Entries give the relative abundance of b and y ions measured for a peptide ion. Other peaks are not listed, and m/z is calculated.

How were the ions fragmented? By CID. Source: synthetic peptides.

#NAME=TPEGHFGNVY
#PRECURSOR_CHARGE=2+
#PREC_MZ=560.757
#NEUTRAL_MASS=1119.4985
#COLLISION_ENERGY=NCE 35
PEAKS
182.081   10 (y1+); 199.108   3 (b2+); 281.150   7 (y2+); 328.150   2 (b3+); 395.193   1 (y3+); 397.185   1 (y7++); 420.685   21 (b8++); 452.214   11 (y4+);
461.706   74 (y8++); 470.220   100 (b9++); 510.233   27 (y9++); 522.231   7 (b5+); 599.282   4 (y5+); 669.299   5 (b6+); 726.321   4 (b7+); 793.363   7 (y7+);
840.363   23 (b8+); 922.405   13 (y8+); 939.432   38 (b9+); 1019.458   1 (y9+)

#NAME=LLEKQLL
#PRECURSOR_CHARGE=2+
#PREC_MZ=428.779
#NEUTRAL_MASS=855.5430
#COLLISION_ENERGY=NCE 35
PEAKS
132.102   7 (y1+); 227.175   37 (b2+); 245.186   4 (y2+); 356.218   5 (b3+); 363.231   9 (b6++); 372.237   4 (y6++); 373.245   1 (y3+); 484.313   2 (b4+);
501.340   10 (y4+); 612.372   11 (b5+); 630.382   100 (y5+); 725.456   38 (b6+); 743.466   7 (y6+)

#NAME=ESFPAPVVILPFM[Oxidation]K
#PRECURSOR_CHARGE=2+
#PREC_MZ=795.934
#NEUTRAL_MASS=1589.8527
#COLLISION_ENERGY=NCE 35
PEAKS
294.148   2 (y2+); 364.150   4 (b3+); 441.217   1 (y3+); 461.203   1 (b4+); 530.317   15 (y9++); 532.240   10 (b5+); 538.269   87 (y4+); 614.362   100 (y11++);
651.353   57 (y5+); 687.896   52 (y12++); 728.361   10 (b7+); 764.438   32 (y6+); 827.430   6 (b8+); 863.506   43 (y7+); 940.514   11 (b9+); 962.574   2 (y8+);
1053.598   19 (b10+); 1059.627   92 (y9+); 1130.664   8 (y10+); 1227.717   66 (y11+); 1444.755   3 (b13+)

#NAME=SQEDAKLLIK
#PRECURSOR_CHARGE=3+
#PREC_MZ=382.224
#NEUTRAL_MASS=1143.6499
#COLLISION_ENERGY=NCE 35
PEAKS
147.113   2 (y1+); 216.098   12 (b2+); 243.686   1 (y4++); 343.252   100 (y6++); 345.140   4 (b3+); 373.281   2 (y3+); 400.766   3 (y7++); 443.237   9 (b8++);
460.167   16 (b4+); 465.287   53 (y8++); 486.365   4 (y4+); 529.316   5 (y9++); 531.205   1 (b5+)

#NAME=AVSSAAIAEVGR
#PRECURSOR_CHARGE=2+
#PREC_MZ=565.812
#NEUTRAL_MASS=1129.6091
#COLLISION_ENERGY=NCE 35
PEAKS
171.113   4 (b2+); 175.119   3 (y1+); 232.140   18 (y2+); 258.145   4 (b3+); 331.209   22 (y3+); 345.177   1 (b4+); 416.214   20 (b5+); 460.251   67 (y4+);
480.759   18 (y10++); 487.251   29 (b6+); 530.293   1 (y11++); 531.289   100 (y5+); 600.335   45 (b7+); 644.373   57 (y6+); 671.372   39 (b8+); 715.410   82 (y7+);
786.447   16 (y8+); 800.415   17 (b9+); 873.479   11 (y9+); 899.483   24 (b10+); 956.505   10 (b11+); 960.511   50 (y10+)

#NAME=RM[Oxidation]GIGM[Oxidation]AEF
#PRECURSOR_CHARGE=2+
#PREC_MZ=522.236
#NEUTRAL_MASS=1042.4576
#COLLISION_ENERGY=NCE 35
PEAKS
166.086   10 (y1+); 295.129   7 (y2+); 304.144   2 (b2+); 339.657   2 (b6++); 361.165   3 (b3+); 366.166   8 (y3+); 375.175   16 (b7++); 439.697   100 (b8++);
474.249   15 (b4+); 513.201   59 (y4+); 531.271   2 (b5+); 570.223   6 (y5+); 678.306   17 (b6+); 740.328   2 (y7+); 749.343   25 (b7+); 878.386   28 (b8+)

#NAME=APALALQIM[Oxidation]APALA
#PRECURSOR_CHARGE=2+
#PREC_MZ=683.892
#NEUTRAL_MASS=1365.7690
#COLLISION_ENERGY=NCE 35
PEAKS
353.218   10 (b4+); 371.229   45 (y4+); 424.255   10 (b5+); 442.266   20 (y5+); 537.340   20 (b6+); 589.301   45 (y6+); 665.398   55 (b7+); 702.385   30 (y7+);
778.482   45 (b8+); 830.444   20 (y8+); 925.518   40 (b9+); 943.528   10 (y9+); 996.555   100 (b10+); 1014.565   5 (y10+); 1093.607   5 (b11+); 1164.645   85 (b12+)

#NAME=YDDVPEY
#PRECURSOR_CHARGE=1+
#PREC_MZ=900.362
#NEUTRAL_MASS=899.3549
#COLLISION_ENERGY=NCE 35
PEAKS
394.124   3 (b3+); 408.177   100 (y3+); 493.193   6 (b4+); 507.245   2 (y4+); 590.246   6 (b5+); 622.272   1 (y5+); 719.288   17 (b6+); 737.299   2 (y6+)

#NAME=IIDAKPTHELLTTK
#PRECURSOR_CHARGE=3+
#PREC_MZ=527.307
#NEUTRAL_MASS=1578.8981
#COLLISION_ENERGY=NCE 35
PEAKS
227.175   7 (b2+); 342.202   3 (b3+); 413.239   2 (b4+); 438.751   3 (b8++); 462.292   2 (y4+); 503.272   4 (b9++); 520.293   8 (y9++); 575.376   4 (y5+);
584.340   4 (y10++); 619.859   18 (y11++); 677.372   100 (y12++); 704.419   4 (y6+); 717.404   2 (b13++); 733.914   21 (y13++); 739.435   1 (b7+); 1039.578   6 (y9+)

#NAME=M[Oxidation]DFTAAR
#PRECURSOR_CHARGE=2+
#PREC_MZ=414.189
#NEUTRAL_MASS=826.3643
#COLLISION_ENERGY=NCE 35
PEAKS
175.119   13 (y1+); 246.156   23 (y2+); 263.070   59 (b2+); 283.158   2 (y5++); 317.193   50 (y3+); 418.241   61 (y4+); 511.186   12 (b4+); 565.309   100 (y5+);
582.223   3 (b5+); 653.260   4 (b6+); 680.336   18 (y6+)